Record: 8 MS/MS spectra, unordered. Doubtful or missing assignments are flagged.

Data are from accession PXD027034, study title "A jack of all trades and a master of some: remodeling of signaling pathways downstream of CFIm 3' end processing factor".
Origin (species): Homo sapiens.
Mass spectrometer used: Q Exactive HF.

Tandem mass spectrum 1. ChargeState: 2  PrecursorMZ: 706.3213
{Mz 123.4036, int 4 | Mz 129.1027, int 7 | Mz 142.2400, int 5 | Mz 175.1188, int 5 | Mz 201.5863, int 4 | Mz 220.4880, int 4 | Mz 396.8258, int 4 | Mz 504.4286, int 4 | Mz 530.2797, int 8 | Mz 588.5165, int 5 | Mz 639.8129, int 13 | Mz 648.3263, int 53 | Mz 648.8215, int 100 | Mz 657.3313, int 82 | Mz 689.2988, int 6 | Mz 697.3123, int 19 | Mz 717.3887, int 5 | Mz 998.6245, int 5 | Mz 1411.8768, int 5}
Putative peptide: no reliable match

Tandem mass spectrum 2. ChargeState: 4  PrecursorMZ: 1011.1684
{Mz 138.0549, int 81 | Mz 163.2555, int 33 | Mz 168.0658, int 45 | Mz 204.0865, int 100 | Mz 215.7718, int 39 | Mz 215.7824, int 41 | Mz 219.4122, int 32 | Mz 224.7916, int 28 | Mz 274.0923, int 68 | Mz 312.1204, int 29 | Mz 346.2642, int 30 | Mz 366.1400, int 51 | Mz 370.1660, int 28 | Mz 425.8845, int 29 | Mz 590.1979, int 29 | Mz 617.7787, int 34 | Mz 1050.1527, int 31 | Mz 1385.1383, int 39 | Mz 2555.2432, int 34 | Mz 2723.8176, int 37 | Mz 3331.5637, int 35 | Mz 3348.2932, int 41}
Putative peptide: not identified

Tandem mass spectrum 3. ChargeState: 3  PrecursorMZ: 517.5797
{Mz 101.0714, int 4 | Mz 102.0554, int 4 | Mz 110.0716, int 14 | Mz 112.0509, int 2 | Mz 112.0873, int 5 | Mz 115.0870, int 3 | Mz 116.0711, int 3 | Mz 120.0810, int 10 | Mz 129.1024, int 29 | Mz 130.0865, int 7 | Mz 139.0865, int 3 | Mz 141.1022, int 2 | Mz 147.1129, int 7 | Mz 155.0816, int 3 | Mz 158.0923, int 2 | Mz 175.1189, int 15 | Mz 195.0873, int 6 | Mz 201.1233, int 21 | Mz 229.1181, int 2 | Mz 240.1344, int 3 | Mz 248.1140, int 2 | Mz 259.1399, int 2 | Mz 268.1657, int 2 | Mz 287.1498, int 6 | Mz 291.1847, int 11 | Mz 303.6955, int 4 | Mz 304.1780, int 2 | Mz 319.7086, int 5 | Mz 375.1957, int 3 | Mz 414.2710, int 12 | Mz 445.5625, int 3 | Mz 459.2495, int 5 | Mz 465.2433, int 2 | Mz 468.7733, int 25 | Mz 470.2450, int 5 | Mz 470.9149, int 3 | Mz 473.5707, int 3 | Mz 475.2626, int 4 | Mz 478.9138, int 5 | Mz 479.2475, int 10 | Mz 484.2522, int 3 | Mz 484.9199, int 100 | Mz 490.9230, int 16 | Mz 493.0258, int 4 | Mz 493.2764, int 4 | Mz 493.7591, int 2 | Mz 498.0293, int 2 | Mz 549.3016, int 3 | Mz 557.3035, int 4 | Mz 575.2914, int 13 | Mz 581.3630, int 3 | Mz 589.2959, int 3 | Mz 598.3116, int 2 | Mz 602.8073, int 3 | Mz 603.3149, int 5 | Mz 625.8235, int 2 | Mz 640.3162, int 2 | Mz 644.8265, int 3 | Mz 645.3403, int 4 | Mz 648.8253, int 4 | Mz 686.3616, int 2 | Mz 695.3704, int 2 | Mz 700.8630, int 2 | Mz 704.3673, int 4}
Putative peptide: FRYS[Phospho]GRTQAQTR (98%)
Fragment annotation:
{Mz 101.0714, int 4, ann immonium Q | Mz 102.0554, int 4, ann unknown | Mz 110.0716, int 14, ann unknown | Mz 112.0509, int 2, ann unknown | Mz 112.0873, int 5, ann immonium R-NH3 | Mz 115.0870, int 3, ann unknown | Mz 116.0711, int 3, ann unknown | Mz 120.0810, int 10, ann immonium F | Mz 129.1024, int 29, ann unknown | Mz 130.0865, int 7, ann unknown | Mz 139.0865, int 3, ann unknown | Mz 141.1022, int 2, ann unknown | Mz 147.1129, int 7, ann unknown | Mz 155.0816, int 3, ann unknown | Mz 158.0923, int 2, ann y1-NH3 | Mz 175.1189, int 15, ann y1 | Mz 195.0873, int 6, ann unknown | Mz 201.1233, int 21, ann unknown | Mz 229.1181, int 2, ann unknown | Mz 240.1344, int 3, ann unknown | Mz 248.1140, int 2, ann unknown | Mz 259.1399, int 2, ann y2-NH3 | Mz 268.1657, int 2, ann unknown | Mz 287.1498, int 6, ann b2-NH3 | Mz 291.1847, int 11, ann unknown | Mz 303.6955, int 4, ann unknown | Mz 304.1780, int 2, ann b2 | Mz 319.7086, int 5, ann unknown | Mz 375.1957, int 3, ann b6-H3PO4^2+ | Mz 414.2710, int 12, ann unknown | Mz 445.5625, int 3, ann unknown | Mz 459.2495, int 5, ann y8^2+ | Mz 465.2433, int 2, ann unknown | Mz 468.7733, int 25, ann unknown | Mz 470.2450, int 5, ann unknown | Mz 470.9149, int 3, ann unknown | Mz 473.5707, int 3, ann unknown | Mz 475.2626, int 4, ann y4 | Mz 478.9138, int 5, ann unknown | Mz 479.2475, int 10, ann unknown | Mz 484.2522, int 3, ann unknown | Mz 484.9199, int 100, ann prec-H3PO4^3+ | Mz 490.9230, int 16, ann unknown | Mz 493.0258, int 4, ann unknown | Mz 493.2764, int 4, ann unknown | Mz 493.7591, int 2, ann y9-H3PO4^2+ | Mz 498.0293, int 2, ann unknown | Mz 549.3016, int 3, ann unknown | Mz 557.3035, int 4, ann unknown | Mz 575.2914, int 13, ann y10-H3PO4^2+ | Mz 581.3630, int 3, ann unknown | Mz 589.2959, int 3, ann b10-H3PO4^2+ | Mz 598.3116, int 2, ann unknown | Mz 602.8073, int 3, ann unknown | Mz 603.3149, int 5, ann y5 | Mz 625.8235, int 2, ann unknown | Mz 640.3162, int 2, ann unknown | Mz 644.8265, int 3, ann unknown | Mz 645.3403, int 4, ann unknown | Mz 648.8253, int 4, ann unknown | Mz 686.3616, int 2, ann y6-H2O | Mz 695.3704, int 2, ann unknown | Mz 700.8630, int 2, ann unknown | Mz 704.3673, int 4, ann y6}

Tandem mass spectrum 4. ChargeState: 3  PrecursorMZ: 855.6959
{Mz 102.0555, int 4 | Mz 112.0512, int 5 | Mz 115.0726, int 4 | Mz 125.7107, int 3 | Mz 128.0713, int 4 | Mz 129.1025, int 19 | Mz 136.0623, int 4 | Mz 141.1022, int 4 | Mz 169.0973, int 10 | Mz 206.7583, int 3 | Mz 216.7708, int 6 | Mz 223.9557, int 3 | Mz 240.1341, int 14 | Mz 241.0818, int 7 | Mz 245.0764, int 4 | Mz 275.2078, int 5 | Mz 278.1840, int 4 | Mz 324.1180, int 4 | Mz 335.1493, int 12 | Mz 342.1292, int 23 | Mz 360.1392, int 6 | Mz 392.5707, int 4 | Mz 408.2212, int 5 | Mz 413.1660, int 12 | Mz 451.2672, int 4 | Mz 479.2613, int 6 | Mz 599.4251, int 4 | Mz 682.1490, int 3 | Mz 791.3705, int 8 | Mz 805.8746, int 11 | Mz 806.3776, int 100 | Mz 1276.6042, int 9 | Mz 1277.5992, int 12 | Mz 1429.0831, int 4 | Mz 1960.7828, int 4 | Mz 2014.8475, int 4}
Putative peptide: no confident match

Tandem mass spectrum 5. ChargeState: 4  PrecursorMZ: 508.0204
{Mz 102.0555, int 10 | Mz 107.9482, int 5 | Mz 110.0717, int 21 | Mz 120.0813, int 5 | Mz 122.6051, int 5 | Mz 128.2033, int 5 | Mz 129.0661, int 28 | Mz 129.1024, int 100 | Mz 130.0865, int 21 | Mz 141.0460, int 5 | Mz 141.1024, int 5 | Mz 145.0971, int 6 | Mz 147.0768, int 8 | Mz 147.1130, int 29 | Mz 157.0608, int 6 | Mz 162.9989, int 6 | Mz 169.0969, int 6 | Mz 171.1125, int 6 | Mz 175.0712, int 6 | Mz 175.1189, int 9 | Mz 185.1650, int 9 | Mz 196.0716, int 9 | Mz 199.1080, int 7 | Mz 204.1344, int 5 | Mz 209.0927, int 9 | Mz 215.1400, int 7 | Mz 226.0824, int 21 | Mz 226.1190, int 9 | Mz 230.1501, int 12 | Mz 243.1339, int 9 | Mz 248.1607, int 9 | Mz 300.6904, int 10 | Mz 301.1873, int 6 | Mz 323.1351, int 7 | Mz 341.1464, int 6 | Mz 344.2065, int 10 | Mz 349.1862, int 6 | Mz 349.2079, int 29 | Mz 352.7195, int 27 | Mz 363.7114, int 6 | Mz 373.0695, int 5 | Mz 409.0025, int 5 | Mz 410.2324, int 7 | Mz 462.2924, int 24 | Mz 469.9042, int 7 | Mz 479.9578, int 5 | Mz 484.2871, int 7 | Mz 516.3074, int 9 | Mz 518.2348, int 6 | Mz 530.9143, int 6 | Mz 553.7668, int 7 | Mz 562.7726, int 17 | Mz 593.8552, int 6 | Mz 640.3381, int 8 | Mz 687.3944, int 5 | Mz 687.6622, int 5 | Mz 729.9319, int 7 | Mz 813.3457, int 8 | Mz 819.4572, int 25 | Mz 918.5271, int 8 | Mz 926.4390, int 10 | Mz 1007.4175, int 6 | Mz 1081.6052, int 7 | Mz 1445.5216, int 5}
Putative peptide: SSS[Phospho]TKGKLELVDNKITTK (35%); else SSST[Phospho]KGKLELVDNKITTK (30%); else SS[Phospho]STKGKLELVDNKITTK (15%); else S[Phospho]SSTKGKLELVDNKITTK (15%)
The doubt is over which residue is modified.
Fragment annotation, assuming the first:
{Mz 102.0555, int 10, ann immonium E | Mz 107.9482, int 5, ann unknown | Mz 110.0717, int 21, ann unknown | Mz 120.0813, int 5, ann unknown | Mz 122.6051, int 5, ann unknown | Mz 128.2033, int 5, ann unknown | Mz 129.0661, int 28, ann unknown | Mz 129.1024, int 100, ann y1-H2O | Mz 130.0865, int 21, ann y1-NH3 | Mz 141.0460, int 5, ann unknown | Mz 141.1024, int 5, ann unknown | Mz 145.0971, int 6, ann unknown | Mz 147.0768, int 8, ann a2 | Mz 147.1130, int 29, ann y1 | Mz 157.0608, int 6, ann b2-H2O | Mz 162.9989, int 6, ann unknown | Mz 169.0969, int 6, ann unknown | Mz 171.1125, int 6, ann unknown | Mz 175.0712, int 6, ann b2 | Mz 175.1189, int 9, ann unknown | Mz 185.1650, int 9, ann unknown | Mz 196.0716, int 9, ann unknown | Mz 199.1080, int 7, ann unknown | Mz 204.1344, int 5, ann unknown | Mz 209.0927, int 9, ann unknown | Mz 215.1400, int 7, ann unknown | Mz 226.0824, int 21, ann unknown | Mz 226.1190, int 9, ann unknown | Mz 230.1501, int 12, ann y2-H2O | Mz 243.1339, int 9, ann unknown | Mz 248.1607, int 9, ann y2 | Mz 300.6904, int 10, ann unknown | Mz 301.1873, int 6, ann unknown | Mz 323.1351, int 7, ann unknown | Mz 341.1464, int 6, ann unknown | Mz 344.2065, int 10, ann y6-NH3^2+ | Mz 349.1862, int 6, ann unknown | Mz 349.2079, int 29, ann y3 | Mz 352.7195, int 27, ann y6^2+ | Mz 363.7114, int 6, ann unknown | Mz 373.0695, int 5, ann unknown | Mz 409.0025, int 5, ann unknown | Mz 410.2324, int 7, ann y7^2+ | Mz 462.2924, int 24, ann y4 | Mz 469.9042, int 7, ann unknown | Mz 479.9578, int 5, ann unknown | Mz 484.2871, int 7, ann unknown | Mz 516.3074, int 9, ann y9^2+ | Mz 518.2348, int 6, ann unknown | Mz 530.9143, int 6, ann unknown | Mz 553.7668, int 7, ann unknown | Mz 562.7726, int 17, ann unknown | Mz 593.8552, int 6, ann unknown | Mz 640.3381, int 8, ann unknown | Mz 687.3944, int 5, ann unknown | Mz 687.6622, int 5, ann unknown | Mz 729.9319, int 7, ann y13^2+ | Mz 813.3457, int 8, ann unknown | Mz 819.4572, int 25, ann y7 | Mz 918.5271, int 8, ann y8 | Mz 926.4390, int 10, ann unknown | Mz 1007.4175, int 6, ann unknown | Mz 1081.6052, int 7, ann unknown | Mz 1445.5216, int 5, ann unknown}

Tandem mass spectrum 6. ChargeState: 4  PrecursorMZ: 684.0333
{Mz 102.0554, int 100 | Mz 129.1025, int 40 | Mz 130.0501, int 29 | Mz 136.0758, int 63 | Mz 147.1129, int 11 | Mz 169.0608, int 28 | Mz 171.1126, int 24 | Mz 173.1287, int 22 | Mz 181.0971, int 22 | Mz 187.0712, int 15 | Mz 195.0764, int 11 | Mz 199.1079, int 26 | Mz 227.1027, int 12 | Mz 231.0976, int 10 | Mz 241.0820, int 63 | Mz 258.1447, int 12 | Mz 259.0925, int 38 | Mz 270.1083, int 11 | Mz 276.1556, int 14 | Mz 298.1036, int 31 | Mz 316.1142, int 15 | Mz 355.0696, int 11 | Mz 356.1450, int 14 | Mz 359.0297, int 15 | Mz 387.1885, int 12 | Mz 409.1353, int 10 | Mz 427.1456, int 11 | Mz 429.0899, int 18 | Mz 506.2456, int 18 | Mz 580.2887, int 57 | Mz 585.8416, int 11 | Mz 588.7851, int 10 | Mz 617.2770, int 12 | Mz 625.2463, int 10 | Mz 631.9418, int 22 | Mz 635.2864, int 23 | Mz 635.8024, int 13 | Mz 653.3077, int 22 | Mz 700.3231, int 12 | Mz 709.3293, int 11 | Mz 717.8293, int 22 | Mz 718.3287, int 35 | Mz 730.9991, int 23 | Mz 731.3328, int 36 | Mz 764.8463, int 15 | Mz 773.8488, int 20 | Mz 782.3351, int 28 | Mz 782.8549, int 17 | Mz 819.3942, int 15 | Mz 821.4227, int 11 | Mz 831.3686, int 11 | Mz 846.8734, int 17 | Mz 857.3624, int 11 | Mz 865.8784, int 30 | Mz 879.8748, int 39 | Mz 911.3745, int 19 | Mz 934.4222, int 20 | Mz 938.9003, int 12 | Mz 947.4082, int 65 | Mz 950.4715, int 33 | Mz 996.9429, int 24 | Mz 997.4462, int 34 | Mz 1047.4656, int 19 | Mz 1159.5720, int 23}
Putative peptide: EGEEPTVYS[Phospho]DEEEPKDESARKND (99%)
Fragment annotation:
{Mz 102.0554, int 100, ann a1 | Mz 129.1025, int 40, ann unknown | Mz 130.0501, int 29, ann unknown | Mz 136.0758, int 63, ann immonium Y | Mz 147.1129, int 11, ann unknown | Mz 169.0608, int 28, ann b2-H2O | Mz 171.1126, int 24, ann PT-CO internal | Mz 173.1287, int 22, ann unknown | Mz 181.0971, int 22, ann PT-H2O internal | Mz 187.0712, int 15, ann b2 | Mz 195.0764, int 11, ann unknown | Mz 199.1079, int 26, ann PT internal | Mz 227.1027, int 12, ann EP internal | Mz 231.0976, int 10, ann EE-CO internal | Mz 241.0820, int 63, ann EE-H2O internal | Mz 258.1447, int 12, ann unknown | Mz 259.0925, int 38, ann EE internal | Mz 270.1083, int 11, ann unknown | Mz 276.1556, int 14, ann unknown | Mz 298.1036, int 31, ann b3-H2O | Mz 316.1142, int 15, ann b3 | Mz 355.0696, int 11, ann unknown | Mz 356.1450, int 14, ann EEP internal | Mz 359.0297, int 15, ann unknown | Mz 387.1885, int 12, ann unknown | Mz 409.1353, int 10, ann unknown | Mz 427.1456, int 11, ann b4-H2O | Mz 429.0899, int 18, ann unknown | Mz 506.2456, int 18, ann unknown | Mz 580.2887, int 57, ann y10^2+ | Mz 585.8416, int 11, ann unknown | Mz 588.7851, int 10, ann unknown | Mz 617.2770, int 12, ann unknown | Mz 625.2463, int 10, ann b6-H2O | Mz 631.9418, int 22, ann unknown | Mz 635.2864, int 23, ann unknown | Mz 635.8024, int 13, ann y11-H2O^2+ | Mz 653.3077, int 22, ann unknown | Mz 700.3231, int 12, ann y12-H2O^2+ | Mz 709.3293, int 11, ann y12^2+ | Mz 717.8293, int 22, ann unknown | Mz 718.3287, int 35, ann unknown | Mz 730.9991, int 23, ann unknown | Mz 731.3328, int 36, ann unknown | Mz 764.8463, int 15, ann y13-H2O^2+ | Mz 773.8488, int 20, ann y13^2+ | Mz 782.3351, int 28, ann unknown | Mz 782.8549, int 17, ann unknown | Mz 819.3942, int 15, ann y7 | Mz 821.4227, int 11, ann unknown | Mz 831.3686, int 11, ann y14^2+ | Mz 846.8734, int 17, ann unknown | Mz 857.3624, int 11, ann unknown | Mz 865.8784, int 30, ann y15-H3PO4^2+ | Mz 879.8748, int 39, ann unknown | Mz 911.3745, int 19, ann unknown | Mz 934.4222, int 20, ann y8 | Mz 938.9003, int 12, ann unknown | Mz 947.4082, int 65, ann y16-H3PO4^2+ | Mz 950.4715, int 33, ann unknown | Mz 996.9429, int 24, ann y17-H3PO4^2+ | Mz 997.4462, int 34, ann y17-H3PO4^2+ iso1 | Mz 1047.4656, int 19, ann y18-H3PO4^2+ | Mz 1159.5720, int 23, ann y10}

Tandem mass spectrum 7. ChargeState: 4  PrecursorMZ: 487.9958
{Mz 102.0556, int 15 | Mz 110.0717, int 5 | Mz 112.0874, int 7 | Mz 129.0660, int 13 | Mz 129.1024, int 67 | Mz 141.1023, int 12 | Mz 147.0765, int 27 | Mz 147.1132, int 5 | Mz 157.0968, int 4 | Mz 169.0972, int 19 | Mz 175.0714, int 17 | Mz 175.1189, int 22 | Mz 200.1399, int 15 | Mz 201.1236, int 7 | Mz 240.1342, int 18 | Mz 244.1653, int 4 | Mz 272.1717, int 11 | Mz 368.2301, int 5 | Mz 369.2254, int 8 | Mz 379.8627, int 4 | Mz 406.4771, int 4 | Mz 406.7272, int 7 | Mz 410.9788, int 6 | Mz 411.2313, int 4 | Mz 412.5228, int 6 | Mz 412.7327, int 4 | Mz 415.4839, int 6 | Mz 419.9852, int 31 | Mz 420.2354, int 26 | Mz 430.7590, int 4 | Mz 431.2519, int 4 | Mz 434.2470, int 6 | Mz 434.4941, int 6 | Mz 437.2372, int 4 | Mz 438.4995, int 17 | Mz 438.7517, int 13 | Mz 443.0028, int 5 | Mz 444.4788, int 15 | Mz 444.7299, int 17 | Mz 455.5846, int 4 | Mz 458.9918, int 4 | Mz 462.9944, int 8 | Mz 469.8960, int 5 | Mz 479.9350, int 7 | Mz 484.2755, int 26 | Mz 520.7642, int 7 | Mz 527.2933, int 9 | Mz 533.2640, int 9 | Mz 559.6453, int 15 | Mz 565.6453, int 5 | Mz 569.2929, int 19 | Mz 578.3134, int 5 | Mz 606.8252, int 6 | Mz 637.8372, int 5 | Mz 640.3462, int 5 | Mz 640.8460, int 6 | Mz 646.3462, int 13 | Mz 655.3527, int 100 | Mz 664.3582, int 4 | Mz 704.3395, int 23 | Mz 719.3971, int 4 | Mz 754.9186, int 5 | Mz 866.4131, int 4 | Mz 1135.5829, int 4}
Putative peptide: none found

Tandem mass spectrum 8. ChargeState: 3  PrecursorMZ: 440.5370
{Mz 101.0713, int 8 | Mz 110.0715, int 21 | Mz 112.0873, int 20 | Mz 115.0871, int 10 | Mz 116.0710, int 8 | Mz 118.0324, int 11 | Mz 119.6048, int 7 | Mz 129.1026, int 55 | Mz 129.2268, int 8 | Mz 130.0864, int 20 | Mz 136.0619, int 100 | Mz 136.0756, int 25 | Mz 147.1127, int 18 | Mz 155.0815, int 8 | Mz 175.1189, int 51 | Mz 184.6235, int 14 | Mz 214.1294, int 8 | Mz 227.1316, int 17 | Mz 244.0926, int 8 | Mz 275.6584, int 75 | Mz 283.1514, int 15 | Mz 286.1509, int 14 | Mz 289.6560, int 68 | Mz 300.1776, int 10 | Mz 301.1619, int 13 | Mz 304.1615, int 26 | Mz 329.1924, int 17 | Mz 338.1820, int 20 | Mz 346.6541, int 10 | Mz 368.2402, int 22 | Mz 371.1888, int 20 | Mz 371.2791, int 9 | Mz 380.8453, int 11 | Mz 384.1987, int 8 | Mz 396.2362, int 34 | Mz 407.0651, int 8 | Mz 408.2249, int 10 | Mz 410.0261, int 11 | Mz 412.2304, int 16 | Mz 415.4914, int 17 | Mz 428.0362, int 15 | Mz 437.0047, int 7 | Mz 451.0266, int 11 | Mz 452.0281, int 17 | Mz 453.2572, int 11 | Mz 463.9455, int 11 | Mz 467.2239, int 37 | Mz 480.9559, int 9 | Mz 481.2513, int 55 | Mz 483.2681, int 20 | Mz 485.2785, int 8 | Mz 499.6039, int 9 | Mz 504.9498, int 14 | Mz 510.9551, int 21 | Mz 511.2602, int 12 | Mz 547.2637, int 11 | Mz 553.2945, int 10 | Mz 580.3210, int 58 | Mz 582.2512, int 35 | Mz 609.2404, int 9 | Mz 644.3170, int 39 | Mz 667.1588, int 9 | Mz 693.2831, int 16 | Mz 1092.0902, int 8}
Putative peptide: SRGPT[Phospho]PPAM[Oxidation]GPR (80%); else S[Phospho]RGPTPPAM[Oxidation]GPR (20%)
The doubt is over which residue is modified.
Fragment annotation, assuming the first:
{Mz 101.0713, int 8, ann unknown | Mz 110.0715, int 21, ann unknown | Mz 112.0873, int 20, ann immonium R-NH3 | Mz 115.0871, int 10, ann unknown | Mz 116.0710, int 8, ann unknown | Mz 118.0324, int 11, ann unknown | Mz 119.6048, int 7, ann unknown | Mz 129.1026, int 55, ann unknown | Mz 129.2268, int 8, ann unknown | Mz 130.0864, int 20, ann unknown | Mz 136.0619, int 100, ann unknown | Mz 136.0756, int 25, ann unknown | Mz 147.1127, int 18, ann unknown | Mz 155.0815, int 8, ann unknown | Mz 175.1189, int 51, ann y1 | Mz 184.6235, int 14, ann unknown | Mz 214.1294, int 8, ann unknown | Mz 227.1316, int 17, ann unknown | Mz 244.0926, int 8, ann unknown | Mz 275.6584, int 75, ann unknown | Mz 283.1514, int 15, ann b3-H2O | Mz 286.1509, int 14, ann unknown | Mz 289.6560, int 68, ann b6-H3PO4^2+ | Mz 300.1776, int 10, ann unknown | Mz 301.1619, int 13, ann b3 | Mz 304.1615, int 26, ann unknown | Mz 329.1924, int 17, ann y3 | Mz 338.1820, int 20, ann b7-H3PO4^2+ | Mz 346.6541, int 10, ann unknown | Mz 368.2402, int 22, ann unknown | Mz 371.1888, int 20, ann y7^2+ | Mz 371.2791, int 9, ann unknown | Mz 380.8453, int 11, ann unknown | Mz 384.1987, int 8, ann unknown | Mz 396.2362, int 34, ann unknown | Mz 407.0651, int 8, ann unknown | Mz 408.2249, int 10, ann unknown | Mz 410.0261, int 11, ann unknown | Mz 412.2304, int 16, ann y4-CH4SO | Mz 415.4914, int 17, ann unknown | Mz 428.0362, int 15, ann unknown | Mz 437.0047, int 7, ann unknown | Mz 451.0266, int 11, ann unknown | Mz 452.0281, int 17, ann unknown | Mz 453.2572, int 11, ann unknown | Mz 463.9455, int 11, ann unknown | Mz 467.2239, int 37, ann unknown | Mz 480.9559, int 9, ann unknown | Mz 481.2513, int 55, ann b5-H3PO4 | Mz 483.2681, int 20, ann y5-CH4SO | Mz 485.2785, int 8, ann unknown | Mz 499.6039, int 9, ann unknown | Mz 504.9498, int 14, ann unknown | Mz 510.9551, int 21, ann unknown | Mz 511.2602, int 12, ann unknown | Mz 547.2637, int 11, ann y5 | Mz 553.2945, int 10, ann unknown | Mz 580.3210, int 58, ann y6-CH4SO | Mz 582.2512, int 35, ann unknown | Mz 609.2404, int 9, ann unknown | Mz 644.3170, int 39, ann y6 | Mz 667.1588, int 9, ann unknown | Mz 693.2831, int 16, ann unknown | Mz 1092.0902, int 8, ann unknown}